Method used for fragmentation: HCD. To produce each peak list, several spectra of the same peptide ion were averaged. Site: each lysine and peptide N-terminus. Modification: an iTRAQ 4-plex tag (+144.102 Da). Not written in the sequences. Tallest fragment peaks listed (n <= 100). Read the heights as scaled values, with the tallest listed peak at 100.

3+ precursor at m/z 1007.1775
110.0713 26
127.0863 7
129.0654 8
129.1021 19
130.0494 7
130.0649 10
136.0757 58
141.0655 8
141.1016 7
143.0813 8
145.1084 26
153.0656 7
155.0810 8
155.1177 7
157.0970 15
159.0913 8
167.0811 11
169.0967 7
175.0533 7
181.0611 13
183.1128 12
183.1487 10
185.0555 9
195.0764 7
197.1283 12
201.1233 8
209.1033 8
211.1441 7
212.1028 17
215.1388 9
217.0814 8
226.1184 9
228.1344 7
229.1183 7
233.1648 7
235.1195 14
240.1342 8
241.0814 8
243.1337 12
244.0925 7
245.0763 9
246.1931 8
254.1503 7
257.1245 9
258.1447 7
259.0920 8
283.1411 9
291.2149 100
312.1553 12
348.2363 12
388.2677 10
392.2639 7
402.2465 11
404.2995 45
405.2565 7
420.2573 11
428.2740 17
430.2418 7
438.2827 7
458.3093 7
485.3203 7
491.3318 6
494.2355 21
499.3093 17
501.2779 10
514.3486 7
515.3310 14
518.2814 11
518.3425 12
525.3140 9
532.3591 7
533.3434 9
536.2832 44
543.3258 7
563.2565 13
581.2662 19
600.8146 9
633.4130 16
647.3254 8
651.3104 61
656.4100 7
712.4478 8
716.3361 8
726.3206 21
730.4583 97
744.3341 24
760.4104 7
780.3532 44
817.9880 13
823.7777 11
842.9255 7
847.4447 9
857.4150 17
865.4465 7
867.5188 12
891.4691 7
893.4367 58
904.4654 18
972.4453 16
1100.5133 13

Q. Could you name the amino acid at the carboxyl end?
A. Lysine, i.e. K.

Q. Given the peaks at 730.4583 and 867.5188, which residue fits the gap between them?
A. Measured gap 137.0605 versus residue mass 137.0589: a match to histidine (H).

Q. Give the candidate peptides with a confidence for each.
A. LYDDELIESIYTYFNEHPTQIK
Conf.: 99%

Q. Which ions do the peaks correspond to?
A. immonium H 110.0713, immonium Y 136.0757, cleaved tag 145.1084, int SI-H2O 183.1128, int SI 201.1233, int EL-CO 215.1388, int ES 217.0814, int HP 235.1195, int EL 243.1337, int NE 244.0925, int DE 245.0763, y1 291.2149, y2 404.2995, y3-H2O 514.3486, y3-NH3 515.3310, y3 532.3591, b3 536.2832, b4 651.3104, y5-H2O 712.4478, y5 730.4583, b5 780.3532, y12 2+ 842.9255, a6 865.4465, y6 867.5188, b6 893.4367